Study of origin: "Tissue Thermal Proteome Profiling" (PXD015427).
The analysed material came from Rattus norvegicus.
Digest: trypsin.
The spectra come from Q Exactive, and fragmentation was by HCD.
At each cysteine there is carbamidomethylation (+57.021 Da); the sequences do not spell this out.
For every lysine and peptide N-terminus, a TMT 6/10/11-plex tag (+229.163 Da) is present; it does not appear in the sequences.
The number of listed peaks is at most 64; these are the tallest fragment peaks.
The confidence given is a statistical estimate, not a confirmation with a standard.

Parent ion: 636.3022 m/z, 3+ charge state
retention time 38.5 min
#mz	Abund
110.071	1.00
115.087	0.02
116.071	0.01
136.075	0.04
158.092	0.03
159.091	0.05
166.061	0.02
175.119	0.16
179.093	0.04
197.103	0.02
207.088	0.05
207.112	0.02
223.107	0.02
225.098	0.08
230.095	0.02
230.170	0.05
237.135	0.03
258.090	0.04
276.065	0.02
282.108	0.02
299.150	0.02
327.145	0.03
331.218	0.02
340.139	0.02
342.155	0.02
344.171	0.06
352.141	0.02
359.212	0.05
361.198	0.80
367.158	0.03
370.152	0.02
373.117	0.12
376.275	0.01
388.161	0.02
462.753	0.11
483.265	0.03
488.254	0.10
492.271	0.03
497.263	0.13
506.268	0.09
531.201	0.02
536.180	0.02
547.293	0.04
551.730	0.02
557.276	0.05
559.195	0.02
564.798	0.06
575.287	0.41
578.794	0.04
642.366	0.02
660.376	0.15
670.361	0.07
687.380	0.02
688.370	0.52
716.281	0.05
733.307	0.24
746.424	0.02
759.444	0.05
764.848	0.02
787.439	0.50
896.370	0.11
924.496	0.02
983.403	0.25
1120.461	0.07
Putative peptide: EESIVHSYPCDWR
Confidence: high
Modifications: only the fixed ones | Bond coverage: 10 of 12 | Species: Rattus norvegicus | Observed mass: 1905.885 Da | Order taken from the database: P9-D11
Ions assigned:
110.071  immonium H
136.075  immonium Y
158.092  y1-NH3
159.091  immonium W
175.119  y1
197.103  HS-CO internal
207.088  HS-H2O internal
225.098  HS internal
230.095  PC-CO internal
230.170  tag ion
237.135  VH internal
258.090  PC internal
276.065  CD internal
331.218  a1
344.171  y2-NH3
359.212  b1
361.198  y2
367.158  y5^2+
370.152  HSY-H2O internal
373.117  PCD internal
388.161  HSY internal
462.753  b6^2+
488.254  b2
497.263  b7-H2O^2+
506.268  b7^2+
536.180  YPCD internal
547.293  a3
551.730  y8-H2O^2+
557.276  b3-H2O
559.195  PCDW internal
575.287  b3
578.794  b8-H2O^2+
660.376  a4
670.361  b4-H2O
688.370  b4
716.281  y5-NH3
733.307  y5
759.444  a5
764.848  b11-H2O^2+
787.439  b5
896.370  y6
924.496  b6
983.403  y7
1120.461  y8